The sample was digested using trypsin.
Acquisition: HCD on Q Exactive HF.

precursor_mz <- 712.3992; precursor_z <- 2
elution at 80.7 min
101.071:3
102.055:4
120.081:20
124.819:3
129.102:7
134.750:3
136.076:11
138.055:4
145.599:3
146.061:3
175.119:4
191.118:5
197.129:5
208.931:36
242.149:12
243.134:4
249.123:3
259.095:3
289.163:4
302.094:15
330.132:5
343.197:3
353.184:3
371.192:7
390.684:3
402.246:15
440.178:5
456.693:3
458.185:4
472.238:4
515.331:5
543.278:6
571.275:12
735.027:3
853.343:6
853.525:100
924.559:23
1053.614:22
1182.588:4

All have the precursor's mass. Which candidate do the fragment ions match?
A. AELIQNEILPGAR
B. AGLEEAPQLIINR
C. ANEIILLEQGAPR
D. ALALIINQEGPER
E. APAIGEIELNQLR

AGLEEAPQLIINR, labeled B. b and y ion matches: 1 for A, 10 for B, 1 for C, 1 for D and 1 for E.

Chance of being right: 0.99
What each peak is: a2 (101.071); immonium E (102.055); y1 (175.119); b3 (242.149); internal LE (243.134); y2 (289.163); internal EEA (330.132); a4 (343.197); b4-H2O (353.184); b4 (371.192); y3 (402.246); y4 (515.331); a6 (543.278); b6 (571.275); y7 (853.525); y8 (924.559); y9 (1053.614)